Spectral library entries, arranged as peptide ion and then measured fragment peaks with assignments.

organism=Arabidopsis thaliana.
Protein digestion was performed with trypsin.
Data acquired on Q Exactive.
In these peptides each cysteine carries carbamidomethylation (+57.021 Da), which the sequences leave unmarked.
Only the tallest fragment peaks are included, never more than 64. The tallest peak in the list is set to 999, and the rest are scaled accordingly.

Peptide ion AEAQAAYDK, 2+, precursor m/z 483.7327
120.082 (I=58)
129.103 (I=431) = y1-18
130.087 (I=235) = y1-17
136.076 (I=122) = Imm-Y
143.082 (I=73) = internal AA
143.119 (I=774)
147.114 (I=371) = y1
154.050 (I=209)
155.083 (I=349)
171.078 (I=75)
171.114 (I=233)
173.093 (I=999) = a2
175.120 (I=83)
183.077 (I=116) = b2-18
187.145 (I=295)
200.105 (I=288) = internal AQ
201.088 (I=899) = b2
204.136 (I=369)
242.152 (I=75)
262.141 (I=212) = y2
271.141 (I=127) = internal AQA
279.099 (I=88) = internal YD
311.134 (I=77)
315.168 (I=92)
318.149 (I=75)
333.179 (I=87)
342.177 (I=104) = internal AQAA
366.167 (I=207)
380.151 (I=63)
382.173 (I=65) = b4-18
425.206 (I=421) = y3
426.201 (I=73)
448.239 (I=79)
496.240 (I=236) = y4
519.243 (I=320)
531.222 (I=64)
567.278 (I=554) = y5
618.351 (I=81)
630.278 (I=217)
648.287 (I=364)
654.285 (I=64)
678.312 (I=203) = y6-17
695.332 (I=101) = y6
731.328 (I=344)
733.370 (I=295)
750.341 (I=126)
766.380 (I=586) = y7
795.322 (I=240)
Assignment confidence: high, 99%

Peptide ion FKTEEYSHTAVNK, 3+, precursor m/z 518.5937
120.082 (I=201) = Imm-F
129.103 (I=999) = y1-18
130.087 (I=137) = y1-17
136.076 (I=35) = Imm-Y
147.114 (I=198) = y1
149.045 (I=39)
158.094 (I=21)
167.055 (I=21)
175.120 (I=91)
178.134 (I=34)
183.149 (I=29)
203.104 (I=105)
223.157 (I=156)
226.119 (I=71)
231.098 (I=121)
231.151 (I=28)
244.131 (I=33) = y2-17
244.166 (I=27)
251.151 (I=113)
261.157 (I=78) = y2
273.124 (I=44)
276.171 (I=97) = b2
288.203 (I=25)
299.063 (I=225)
303.204 (I=71)
344.164 (I=26)
360.142 (I=29) = internal TEE
360.225 (I=36) = y3
415.234 (I=24)
431.266 (I=29) = y4
485.779 (I=61)
509.270 (I=26)
532.310 (I=73) = y5
631.301 (I=23)
639.799 (I=93) = y11^2
669.366 (I=45) = y6
743.387 (I=70)
744.401 (I=24)
756.398 (I=40) = y7
784.429 (I=111)
789.378 (I=29)
807.392 (I=29)
842.454 (I=26)
919.448 (I=41) = y8
Assignment confidence: high, 99%

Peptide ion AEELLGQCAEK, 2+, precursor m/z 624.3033
120.082 (I=85)
129.103 (I=277) = y1-18
130.087 (I=119) = y1-17
136.076 (I=122)
143.119 (I=25)
147.113 (I=200) = y1
155.082 (I=115)
159.078 (I=26)
159.114 (I=32)
173.093 (I=483) = a2
175.120 (I=178)
183.114 (I=26)
185.167 (I=86)
186.089 (I=33) = internal GQ
195.089 (I=28)
197.130 (I=76)
199.182 (I=28)
201.088 (I=751) = b2
201.124 (I=95)
213.162 (I=55)
215.141 (I=134) = internal EL-28
229.121 (I=60)
232.142 (I=62)
241.083 (I=27) = internal EE-18
243.135 (I=119) = internal EL
258.147 (I=59) = y2-18
259.093 (I=74) = internal EE
271.142 (I=33)
276.163 (I=25)
304.164 (I=32)
330.131 (I=470) = b3
338.210 (I=28)
346.121 (I=29) = internal GQC
347.194 (I=26) = y3
361.120 (I=26) = internal CAE
372.179 (I=25) = internal EEL
391.235 (I=64)
398.195 (I=32)
415.218 (I=29) = a4
443.215 (I=106) = b4
507.225 (I=201) = y4
546.198 (I=28)
554.297 (I=55)
606.280 (I=32)
635.285 (I=61) = y5
657.293 (I=79)
685.399 (I=73)
692.307 (I=999) = y6
694.305 (I=59)
728.335 (I=84)
732.363 (I=24)
733.362 (I=28)
805.393 (I=541) = y7
807.385 (I=30)
861.410 (I=56)
862.409 (I=108)
904.409 (I=30)
906.384 (I=61)
918.477 (I=220) = y8
947.452 (I=30)
962.516 (I=31)
1029.500 (I=25) = y9-18
1035.419 (I=58)
1047.518 (I=155) = y9
Assignment confidence: high, 99%

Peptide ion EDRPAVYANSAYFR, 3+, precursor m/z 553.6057
120.081 (I=370) = Imm-F
129.103 (I=143)
130.087 (I=103)
134.953 (I=65)
135.245 (I=73)
135.786 (I=58)
136.067 (I=71)
136.077 (I=999) = Imm-Y
136.619 (I=60)
136.915 (I=85)
137.214 (I=70)
147.113 (I=134)
157.098 (I=140)
161.075 (I=105)
175.120 (I=329) = y1
201.124 (I=758)
202.634 (I=72)
229.120 (I=116)
253.095 (I=91)
257.163 (I=68)
258.146 (I=108)
260.198 (I=303)
272.172 (I=79)
295.146 (I=313)
358.160 (I=93)
401.181 (I=86) = b3
443.261 (I=84)
485.250 (I=253) = y3
556.291 (I=144) = y4
569.271 (I=267) = b5
591.311 (I=88)
634.333 (I=99)
640.342 (I=390) = a6
643.313 (I=150) = y5
668.341 (I=675) = b6
720.249 (I=434)
740.339 (I=108) = y6-17
757.363 (I=437) = y6
805.346 (I=109)
811.367 (I=99) = y7-17
828.410 (I=279) = y7
829.496 (I=103)
831.401 (I=137) = b7
833.339 (I=399)
943.534 (I=160)
945.531 (I=113)
966.409 (I=295)
Assignment confidence: high, 99%